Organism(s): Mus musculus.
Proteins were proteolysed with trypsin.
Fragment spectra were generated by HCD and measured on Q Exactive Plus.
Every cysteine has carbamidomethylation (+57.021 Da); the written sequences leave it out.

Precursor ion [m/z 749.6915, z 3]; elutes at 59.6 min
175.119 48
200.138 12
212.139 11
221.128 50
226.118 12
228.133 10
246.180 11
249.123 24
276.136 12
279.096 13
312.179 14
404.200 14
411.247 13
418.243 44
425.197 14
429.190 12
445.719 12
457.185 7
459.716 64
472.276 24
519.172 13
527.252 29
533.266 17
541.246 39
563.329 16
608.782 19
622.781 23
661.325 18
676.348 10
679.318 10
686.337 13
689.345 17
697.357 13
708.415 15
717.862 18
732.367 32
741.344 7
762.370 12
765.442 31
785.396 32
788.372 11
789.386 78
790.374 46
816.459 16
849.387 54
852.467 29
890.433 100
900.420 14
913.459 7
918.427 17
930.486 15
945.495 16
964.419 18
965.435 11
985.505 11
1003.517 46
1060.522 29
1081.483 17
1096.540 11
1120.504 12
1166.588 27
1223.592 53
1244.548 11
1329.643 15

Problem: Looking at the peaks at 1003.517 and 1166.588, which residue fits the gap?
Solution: The match is tyrosine (Y): gap 163.071, residue mass 163.063.

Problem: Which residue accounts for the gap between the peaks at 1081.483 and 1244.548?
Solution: Between the peaks lies a gap of 163.065, matching tyrosine (Y), for which the residue mass is 163.063.

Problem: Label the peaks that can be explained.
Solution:
175.12 → y1 +R
418.24 → y4 +GSV
533.27 → y5 +D
661.33 → y6 +Q
732.37 → y7 +A
789.39 → y8 +G
890.43 → y9 +T
445.72 → y9(2+)
1003.52 → y10 +L
1166.59 → y11 +Y
1329.64 → y12 +Y
457.19 → b4
790.37 → b7 +PVH
918.43 → b8 +Q
459.72 → b8(2+)
1081.48 → b9 +Y
541.25 → b9(2+)
1244.55 → b10 +Y
622.78 → b10(2+)
679.32 → b11(2+) +L
985.51 → y10-H2O
900.42 → b8-H2O
849.39 → b15-NH3(2+)
429.19 → a4
762.37 → a7
788.37 → internal-PVHQYY

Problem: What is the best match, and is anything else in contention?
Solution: MTSHPVHQYYLTGAQDGSVR (0.99)

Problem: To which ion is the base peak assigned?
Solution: m/z: 890.433 | Ion: y9 | Description: the last 9 residues (TGAQDGSVR), charge 1+